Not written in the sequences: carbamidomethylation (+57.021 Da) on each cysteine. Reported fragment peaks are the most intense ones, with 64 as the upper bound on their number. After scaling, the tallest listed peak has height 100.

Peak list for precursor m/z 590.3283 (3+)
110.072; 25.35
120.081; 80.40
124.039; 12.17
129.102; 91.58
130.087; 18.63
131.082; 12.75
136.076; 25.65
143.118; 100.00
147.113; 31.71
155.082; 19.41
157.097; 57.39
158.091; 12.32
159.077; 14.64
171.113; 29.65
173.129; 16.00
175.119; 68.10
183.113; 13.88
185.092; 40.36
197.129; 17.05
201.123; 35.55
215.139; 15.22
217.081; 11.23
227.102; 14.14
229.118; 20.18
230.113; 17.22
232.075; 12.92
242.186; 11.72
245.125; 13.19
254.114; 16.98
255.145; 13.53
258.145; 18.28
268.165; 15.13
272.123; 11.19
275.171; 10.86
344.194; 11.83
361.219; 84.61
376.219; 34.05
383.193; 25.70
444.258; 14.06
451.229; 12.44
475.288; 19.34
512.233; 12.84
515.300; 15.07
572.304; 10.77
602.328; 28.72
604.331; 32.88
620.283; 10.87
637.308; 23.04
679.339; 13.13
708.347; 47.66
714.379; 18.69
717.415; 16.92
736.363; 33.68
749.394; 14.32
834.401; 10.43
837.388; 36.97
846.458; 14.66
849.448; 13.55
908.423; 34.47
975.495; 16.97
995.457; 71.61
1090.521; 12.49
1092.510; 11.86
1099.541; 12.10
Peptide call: GLLKPGLN[+0.9840]EEIEVTQK - 98%
Mods: deamidation on N8 | Elemental formula: C78H133N19O27 | Calculated monoisotopic mass: 1767.9618 Da | Cleavages seen: 10 of 15 | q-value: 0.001 | Protein's organism: Spodoptera frugiperda | Observed mass: 1767.963 Da | Order not fixed by the main ion series: G1-L2, L3-L7
Assigned peaks: 143.118 a2, 129.102 y1-H2O, 376.219 y3, 604.331 y5, 147.113 y1, 171.113 b2, 383.193 PGLN[+0.9840] internal, 475.288 y4, 130.087 y1-NH3, 258.145 y2-NH3, 975.495 y8, 717.415 y6, 268.165 PGL internal, 846.458 y7, 512.233 PGLN[+0.9840]E internal, 1090.521 y9, 275.171 y2

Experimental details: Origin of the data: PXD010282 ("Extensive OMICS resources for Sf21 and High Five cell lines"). The study's record names Spodoptera frugiperda and Trichoplusia ni. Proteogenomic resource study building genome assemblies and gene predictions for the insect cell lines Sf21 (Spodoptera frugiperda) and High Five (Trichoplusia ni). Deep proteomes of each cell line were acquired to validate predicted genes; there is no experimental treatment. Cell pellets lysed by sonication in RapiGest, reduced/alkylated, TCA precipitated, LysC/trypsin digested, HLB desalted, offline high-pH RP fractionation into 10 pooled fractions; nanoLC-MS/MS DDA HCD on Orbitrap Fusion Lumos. Proteolysis was carried out with trypsin. Fragment m/z values are singly charged equivalents where a charge could be assigned, and as recorded otherwise.